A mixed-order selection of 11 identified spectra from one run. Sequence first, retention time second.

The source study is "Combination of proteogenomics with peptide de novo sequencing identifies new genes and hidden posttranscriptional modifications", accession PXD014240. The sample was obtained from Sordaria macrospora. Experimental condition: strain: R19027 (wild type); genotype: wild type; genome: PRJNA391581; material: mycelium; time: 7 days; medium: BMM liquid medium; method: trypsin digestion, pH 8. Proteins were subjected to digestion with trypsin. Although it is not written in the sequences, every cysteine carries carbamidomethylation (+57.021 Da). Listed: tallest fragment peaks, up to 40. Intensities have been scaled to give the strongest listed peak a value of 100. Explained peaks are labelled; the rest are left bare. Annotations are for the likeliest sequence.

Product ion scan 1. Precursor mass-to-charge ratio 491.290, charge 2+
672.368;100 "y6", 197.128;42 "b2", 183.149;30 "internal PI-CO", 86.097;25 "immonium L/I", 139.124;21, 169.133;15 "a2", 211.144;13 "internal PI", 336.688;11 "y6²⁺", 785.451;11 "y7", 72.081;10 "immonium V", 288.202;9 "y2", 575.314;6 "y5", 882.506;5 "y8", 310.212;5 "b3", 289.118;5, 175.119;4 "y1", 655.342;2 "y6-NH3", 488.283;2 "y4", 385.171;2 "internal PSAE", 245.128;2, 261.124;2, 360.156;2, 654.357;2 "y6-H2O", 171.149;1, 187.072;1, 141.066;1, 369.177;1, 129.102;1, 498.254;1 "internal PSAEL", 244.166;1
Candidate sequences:
#1 VPIPSAELR [very strong]
Eluted at 38.5 min

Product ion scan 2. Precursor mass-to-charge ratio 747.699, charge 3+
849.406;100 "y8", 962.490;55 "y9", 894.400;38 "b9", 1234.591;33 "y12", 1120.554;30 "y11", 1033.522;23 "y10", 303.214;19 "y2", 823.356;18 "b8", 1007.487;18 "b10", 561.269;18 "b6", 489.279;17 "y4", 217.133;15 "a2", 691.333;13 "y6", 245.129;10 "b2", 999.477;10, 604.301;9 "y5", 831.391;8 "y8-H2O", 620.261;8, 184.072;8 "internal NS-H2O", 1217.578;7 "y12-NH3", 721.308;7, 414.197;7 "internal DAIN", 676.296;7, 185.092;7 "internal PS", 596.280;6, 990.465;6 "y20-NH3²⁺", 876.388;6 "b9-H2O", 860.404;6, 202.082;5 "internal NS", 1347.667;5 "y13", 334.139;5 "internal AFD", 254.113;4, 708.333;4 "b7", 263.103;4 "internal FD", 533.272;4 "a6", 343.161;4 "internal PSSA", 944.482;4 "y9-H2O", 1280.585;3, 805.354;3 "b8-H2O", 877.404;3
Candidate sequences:
#1 FPSSAAFDAINSALTGSDADRK [strong]
Eluted at 68.0 min

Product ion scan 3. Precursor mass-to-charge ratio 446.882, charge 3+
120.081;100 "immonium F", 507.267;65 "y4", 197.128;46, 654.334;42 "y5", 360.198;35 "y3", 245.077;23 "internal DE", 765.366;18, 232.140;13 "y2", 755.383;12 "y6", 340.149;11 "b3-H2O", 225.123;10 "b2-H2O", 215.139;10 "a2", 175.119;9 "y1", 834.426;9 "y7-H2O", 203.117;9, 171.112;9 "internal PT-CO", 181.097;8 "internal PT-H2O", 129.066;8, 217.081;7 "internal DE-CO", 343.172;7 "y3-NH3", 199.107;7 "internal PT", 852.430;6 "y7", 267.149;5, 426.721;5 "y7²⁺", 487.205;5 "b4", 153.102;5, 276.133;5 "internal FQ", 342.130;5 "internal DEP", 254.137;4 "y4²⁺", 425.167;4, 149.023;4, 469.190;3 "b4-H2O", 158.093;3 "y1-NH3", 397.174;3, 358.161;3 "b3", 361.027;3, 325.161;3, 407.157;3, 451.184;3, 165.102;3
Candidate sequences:
#1 EIDEPTFFQGR [very strong]
Eluted at 52.3 min

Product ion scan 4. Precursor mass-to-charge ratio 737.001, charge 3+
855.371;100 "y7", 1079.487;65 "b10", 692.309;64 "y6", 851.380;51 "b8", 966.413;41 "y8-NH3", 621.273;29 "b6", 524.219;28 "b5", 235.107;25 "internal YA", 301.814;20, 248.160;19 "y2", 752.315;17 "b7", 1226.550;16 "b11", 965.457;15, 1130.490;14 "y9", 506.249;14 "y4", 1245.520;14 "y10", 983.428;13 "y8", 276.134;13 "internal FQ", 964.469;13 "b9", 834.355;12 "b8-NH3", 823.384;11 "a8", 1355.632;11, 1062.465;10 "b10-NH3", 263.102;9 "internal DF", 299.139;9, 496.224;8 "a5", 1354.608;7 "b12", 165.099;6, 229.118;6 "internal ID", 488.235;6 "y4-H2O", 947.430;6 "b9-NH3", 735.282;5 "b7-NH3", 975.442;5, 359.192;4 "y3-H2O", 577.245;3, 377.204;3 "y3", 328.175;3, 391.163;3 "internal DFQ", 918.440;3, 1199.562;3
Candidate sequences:
#1 NGNTHPMVIDFQYADEETK [very strong]
Eluted at 49.3 min

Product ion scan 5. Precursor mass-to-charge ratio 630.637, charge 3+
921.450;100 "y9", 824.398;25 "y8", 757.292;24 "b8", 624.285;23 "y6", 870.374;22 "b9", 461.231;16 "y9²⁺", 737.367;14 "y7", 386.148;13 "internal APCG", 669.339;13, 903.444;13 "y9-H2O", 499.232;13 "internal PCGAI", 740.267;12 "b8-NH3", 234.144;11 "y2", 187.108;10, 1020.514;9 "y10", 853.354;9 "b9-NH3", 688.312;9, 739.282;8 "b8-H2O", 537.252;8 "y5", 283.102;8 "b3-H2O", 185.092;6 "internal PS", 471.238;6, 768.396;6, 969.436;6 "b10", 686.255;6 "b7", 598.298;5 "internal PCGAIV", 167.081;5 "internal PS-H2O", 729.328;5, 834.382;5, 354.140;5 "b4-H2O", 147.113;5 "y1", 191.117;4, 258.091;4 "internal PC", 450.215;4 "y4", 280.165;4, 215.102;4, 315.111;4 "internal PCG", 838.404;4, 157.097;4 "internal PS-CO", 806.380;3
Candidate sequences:
#1 EGNAPCGAIVPSLSSTDSK [very strong]
Eluted at 47.1 min

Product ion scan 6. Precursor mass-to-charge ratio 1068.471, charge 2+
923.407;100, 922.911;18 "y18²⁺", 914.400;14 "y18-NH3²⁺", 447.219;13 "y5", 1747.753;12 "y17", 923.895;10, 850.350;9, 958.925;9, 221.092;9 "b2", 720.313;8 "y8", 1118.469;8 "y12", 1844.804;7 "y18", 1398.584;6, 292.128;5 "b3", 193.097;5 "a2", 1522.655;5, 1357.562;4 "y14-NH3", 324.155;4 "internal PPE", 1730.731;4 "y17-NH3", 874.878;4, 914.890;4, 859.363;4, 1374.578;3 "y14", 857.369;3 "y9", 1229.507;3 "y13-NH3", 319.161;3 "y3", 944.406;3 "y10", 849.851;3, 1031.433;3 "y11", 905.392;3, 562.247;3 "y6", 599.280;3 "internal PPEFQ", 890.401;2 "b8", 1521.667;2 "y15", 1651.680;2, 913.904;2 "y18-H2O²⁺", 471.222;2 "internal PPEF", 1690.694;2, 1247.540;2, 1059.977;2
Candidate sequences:
#1 GYAPPEFQQSSSHGTDGAGDK [very strong]
Eluted at 25.4 min

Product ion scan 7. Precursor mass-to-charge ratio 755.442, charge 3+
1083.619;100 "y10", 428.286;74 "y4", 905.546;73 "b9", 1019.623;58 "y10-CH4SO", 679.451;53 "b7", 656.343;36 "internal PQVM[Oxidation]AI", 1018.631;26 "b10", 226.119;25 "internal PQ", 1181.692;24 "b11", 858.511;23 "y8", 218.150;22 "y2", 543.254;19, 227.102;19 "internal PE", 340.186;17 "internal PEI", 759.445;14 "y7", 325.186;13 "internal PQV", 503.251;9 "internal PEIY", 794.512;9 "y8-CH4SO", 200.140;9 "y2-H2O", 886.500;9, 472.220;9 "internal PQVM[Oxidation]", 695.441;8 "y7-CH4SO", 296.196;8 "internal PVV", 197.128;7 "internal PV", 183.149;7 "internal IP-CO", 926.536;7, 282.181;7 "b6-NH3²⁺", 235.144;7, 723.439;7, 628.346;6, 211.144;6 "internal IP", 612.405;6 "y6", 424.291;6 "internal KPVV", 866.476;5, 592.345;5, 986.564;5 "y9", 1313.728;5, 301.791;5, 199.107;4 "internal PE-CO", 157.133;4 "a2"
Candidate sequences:
#1 ALAKPVVPEIYPQVM[Oxidation]AIPIAK [very strong]
Eluted at 70.9 min

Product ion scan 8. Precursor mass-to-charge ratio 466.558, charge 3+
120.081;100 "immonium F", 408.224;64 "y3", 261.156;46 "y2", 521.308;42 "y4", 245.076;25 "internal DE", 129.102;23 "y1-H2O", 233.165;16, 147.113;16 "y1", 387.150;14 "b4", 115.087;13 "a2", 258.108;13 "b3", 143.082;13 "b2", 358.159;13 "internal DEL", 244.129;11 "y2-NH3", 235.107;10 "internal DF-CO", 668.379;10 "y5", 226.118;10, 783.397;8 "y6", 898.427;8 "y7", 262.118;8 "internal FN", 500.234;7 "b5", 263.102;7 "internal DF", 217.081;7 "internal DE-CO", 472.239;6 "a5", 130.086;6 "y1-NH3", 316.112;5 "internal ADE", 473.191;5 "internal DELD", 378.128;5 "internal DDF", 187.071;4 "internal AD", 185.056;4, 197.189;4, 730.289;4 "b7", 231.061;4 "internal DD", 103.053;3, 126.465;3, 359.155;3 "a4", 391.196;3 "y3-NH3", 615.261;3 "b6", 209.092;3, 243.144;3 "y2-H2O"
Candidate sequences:
#1 AADELDDFLFNK [very strong]
Eluted at 71.7 min

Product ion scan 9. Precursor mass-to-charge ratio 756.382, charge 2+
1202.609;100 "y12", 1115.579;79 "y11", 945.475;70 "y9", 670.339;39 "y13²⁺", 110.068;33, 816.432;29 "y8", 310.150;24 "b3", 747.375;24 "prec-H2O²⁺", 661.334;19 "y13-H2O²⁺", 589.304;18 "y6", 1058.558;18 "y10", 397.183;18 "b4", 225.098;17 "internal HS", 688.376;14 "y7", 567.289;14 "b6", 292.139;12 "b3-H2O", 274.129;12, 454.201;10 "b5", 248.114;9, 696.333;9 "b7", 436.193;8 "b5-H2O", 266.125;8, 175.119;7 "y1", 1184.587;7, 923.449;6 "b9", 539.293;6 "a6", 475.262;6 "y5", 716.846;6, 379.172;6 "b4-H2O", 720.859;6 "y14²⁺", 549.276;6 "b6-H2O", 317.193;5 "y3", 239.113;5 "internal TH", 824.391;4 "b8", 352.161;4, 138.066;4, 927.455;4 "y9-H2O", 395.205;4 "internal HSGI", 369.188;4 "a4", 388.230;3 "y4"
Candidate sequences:
#1 ATHSGIEQVNSAAAR [very strong]
Eluted at 9.2 min

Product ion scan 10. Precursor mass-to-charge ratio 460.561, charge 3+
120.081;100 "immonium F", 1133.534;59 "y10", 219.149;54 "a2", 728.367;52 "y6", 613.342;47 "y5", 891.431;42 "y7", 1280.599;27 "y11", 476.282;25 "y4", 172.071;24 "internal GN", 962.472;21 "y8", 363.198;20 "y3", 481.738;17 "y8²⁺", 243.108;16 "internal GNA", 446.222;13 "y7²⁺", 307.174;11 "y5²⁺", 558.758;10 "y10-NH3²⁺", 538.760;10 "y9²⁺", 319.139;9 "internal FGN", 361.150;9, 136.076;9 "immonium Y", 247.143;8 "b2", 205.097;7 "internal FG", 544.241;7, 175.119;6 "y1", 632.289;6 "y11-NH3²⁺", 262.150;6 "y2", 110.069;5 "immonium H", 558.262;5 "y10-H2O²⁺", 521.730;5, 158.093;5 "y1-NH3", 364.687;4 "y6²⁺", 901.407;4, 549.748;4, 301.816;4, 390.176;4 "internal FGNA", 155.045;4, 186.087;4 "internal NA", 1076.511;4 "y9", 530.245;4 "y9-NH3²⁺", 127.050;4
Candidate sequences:
#1 VFGNAYDHLTSR [very strong]
Eluted at 29.3 min

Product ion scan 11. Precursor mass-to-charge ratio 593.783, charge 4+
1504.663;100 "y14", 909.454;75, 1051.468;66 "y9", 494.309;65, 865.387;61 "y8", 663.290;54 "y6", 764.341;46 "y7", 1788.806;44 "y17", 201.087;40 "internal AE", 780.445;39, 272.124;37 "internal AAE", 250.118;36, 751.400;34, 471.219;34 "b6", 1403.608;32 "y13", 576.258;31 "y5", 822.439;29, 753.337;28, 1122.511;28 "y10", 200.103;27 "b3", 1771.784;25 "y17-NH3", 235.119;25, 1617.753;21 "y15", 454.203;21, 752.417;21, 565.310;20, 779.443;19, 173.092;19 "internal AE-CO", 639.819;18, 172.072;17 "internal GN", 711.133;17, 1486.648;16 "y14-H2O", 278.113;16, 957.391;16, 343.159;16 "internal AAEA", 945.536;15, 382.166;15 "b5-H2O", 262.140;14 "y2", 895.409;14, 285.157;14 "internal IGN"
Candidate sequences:
#1 GAAEAAIGNITGSHAWTTSGEQDK [very strong]
Eluted at 46.4 min